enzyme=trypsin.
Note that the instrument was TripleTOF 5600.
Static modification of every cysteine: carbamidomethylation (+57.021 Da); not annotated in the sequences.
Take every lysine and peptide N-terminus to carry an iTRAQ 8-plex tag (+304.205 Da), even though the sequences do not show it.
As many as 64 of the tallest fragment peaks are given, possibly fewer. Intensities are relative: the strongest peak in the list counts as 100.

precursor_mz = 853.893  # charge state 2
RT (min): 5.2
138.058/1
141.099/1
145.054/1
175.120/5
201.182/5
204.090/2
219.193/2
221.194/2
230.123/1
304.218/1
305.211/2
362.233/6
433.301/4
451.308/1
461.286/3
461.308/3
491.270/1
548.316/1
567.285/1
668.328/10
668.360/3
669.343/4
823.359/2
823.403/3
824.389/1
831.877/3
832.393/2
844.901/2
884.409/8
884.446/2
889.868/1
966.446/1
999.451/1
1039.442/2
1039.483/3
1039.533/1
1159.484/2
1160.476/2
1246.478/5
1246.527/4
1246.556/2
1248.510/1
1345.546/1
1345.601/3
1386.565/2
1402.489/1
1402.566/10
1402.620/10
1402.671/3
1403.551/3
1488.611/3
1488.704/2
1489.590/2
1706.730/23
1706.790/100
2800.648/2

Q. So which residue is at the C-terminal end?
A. Arginine, i.e. R.

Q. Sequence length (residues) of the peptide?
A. Peptide length = 12 residues.

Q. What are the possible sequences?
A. GVSCDTDTQTYR
Posterior probability: 99%

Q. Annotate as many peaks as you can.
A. 1706.790 = p; 668.328 = y5; 884.409 = y7; 362.233 = b1; 175.120 = y1; 1246.478 = y10; 433.301 = a2; 1039.483 = b7; 823.403 = b5; 461.308 = b2; 844.901 = p-H2O 2+; 305.211 = tag ion; 1159.484 = y9; 1345.546 = y11; 567.285 = y4; 999.451 = y8